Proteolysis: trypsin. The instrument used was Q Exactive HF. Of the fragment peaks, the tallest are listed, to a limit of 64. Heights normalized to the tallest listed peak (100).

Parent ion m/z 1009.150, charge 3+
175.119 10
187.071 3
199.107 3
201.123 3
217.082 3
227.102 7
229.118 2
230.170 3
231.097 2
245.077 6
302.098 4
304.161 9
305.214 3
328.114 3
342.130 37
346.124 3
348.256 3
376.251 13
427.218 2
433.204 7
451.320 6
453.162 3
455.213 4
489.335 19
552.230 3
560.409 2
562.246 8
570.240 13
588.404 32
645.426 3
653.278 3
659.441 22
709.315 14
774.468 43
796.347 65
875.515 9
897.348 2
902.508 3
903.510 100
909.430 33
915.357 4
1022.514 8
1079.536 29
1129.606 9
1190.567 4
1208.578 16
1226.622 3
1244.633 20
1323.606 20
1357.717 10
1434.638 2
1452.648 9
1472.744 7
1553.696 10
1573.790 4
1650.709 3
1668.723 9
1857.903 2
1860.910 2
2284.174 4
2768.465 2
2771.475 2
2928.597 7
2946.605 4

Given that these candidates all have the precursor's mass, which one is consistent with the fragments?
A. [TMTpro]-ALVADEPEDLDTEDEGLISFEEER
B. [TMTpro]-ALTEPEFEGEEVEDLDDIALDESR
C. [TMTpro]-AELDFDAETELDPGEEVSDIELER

Choose A, [TMTpro]-ALVADEPEDLDTEDEGLISFEEER. Matches among the b and y ions: 25 for A, 3 for B and 3 for C.

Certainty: 99%
Peak annotations: y_1+ = 175.12, int AD = 187.07, int EP-CO = 199.11, int IS = 201.12, int DT = 217.08, int EP = 227.10, int DL = 229.12, int TE = 231.10, int DE = 245.08, int DEG = 302.10, y_2+ = 304.16, cleaved tag = 305.21, int DTE-H2O = 328.11, int DEP = 342.13, int DTE = 346.12, a_1+ = 348.26, b_1+ = 376.25, y_3+ = 433.20, int PEDL = 455.21, b_2+ = 489.34, a_3+ = 560.41, y_4+ = 562.25, int PEDLD = 570.24, b_3+ = 588.40, b_4+ = 659.44, y_5+ = 709.32, b_5+ = 774.47, y_6+ = 796.35, a_6+ = 875.52, b_6+ = 903.51, y_7+ = 909.43, y_8+ = 1022.51, y_9+ = 1079.54, b_8+ = 1129.61, y_10-H2O+ = 1190.57, y_10+ = 1208.58, b_9-H2O+ = 1226.62, b_9+ = 1244.63, y_11+ = 1323.61, b_10+ = 1357.72, y_12-H2O+ = 1434.64, y_12+ = 1452.65, b_11+ = 1472.74, y_13+ = 1553.70, b_12+ = 1573.79, y_14-H2O+ = 1650.71, y_14+ = 1668.72